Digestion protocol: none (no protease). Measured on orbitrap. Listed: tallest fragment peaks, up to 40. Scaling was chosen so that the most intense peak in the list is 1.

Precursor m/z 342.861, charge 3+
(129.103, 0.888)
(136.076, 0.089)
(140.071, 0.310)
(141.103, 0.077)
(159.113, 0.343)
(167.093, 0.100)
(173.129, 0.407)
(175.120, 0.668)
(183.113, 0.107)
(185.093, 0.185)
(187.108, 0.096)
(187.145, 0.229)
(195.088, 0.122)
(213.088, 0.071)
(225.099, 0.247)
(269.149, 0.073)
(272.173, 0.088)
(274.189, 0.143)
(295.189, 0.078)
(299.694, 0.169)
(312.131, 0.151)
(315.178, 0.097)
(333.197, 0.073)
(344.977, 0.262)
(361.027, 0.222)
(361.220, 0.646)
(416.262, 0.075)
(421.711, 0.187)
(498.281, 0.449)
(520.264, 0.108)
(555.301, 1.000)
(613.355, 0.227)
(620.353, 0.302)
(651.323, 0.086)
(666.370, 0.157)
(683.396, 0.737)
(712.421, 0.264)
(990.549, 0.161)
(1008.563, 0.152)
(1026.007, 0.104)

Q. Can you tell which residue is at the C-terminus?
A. It is arginine (R).

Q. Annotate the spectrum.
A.
  159.113 int. SV-28
  167.093 int. GH-28
  175.120 y1
  187.108 int. SV
  195.088 int. GH
  213.088 b2-18
  225.099 int. HS
  269.149 y5-18(2+)
  274.189 y2
  333.197 y6-18(2+)
  361.220 y3
  498.281 y4
  555.301 y5
  666.370 y6-17
  683.396 y6

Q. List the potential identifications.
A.
  ETIKGHSVR: high

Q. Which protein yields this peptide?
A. Threonylcarbamoyladenosine tRNA methylthiotransferase (CDKAL1, Q5VV42), residues 169 to 177.

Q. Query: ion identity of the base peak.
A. m/z 555.301: y5, the last 5 residues (GHSVR), charge 1+.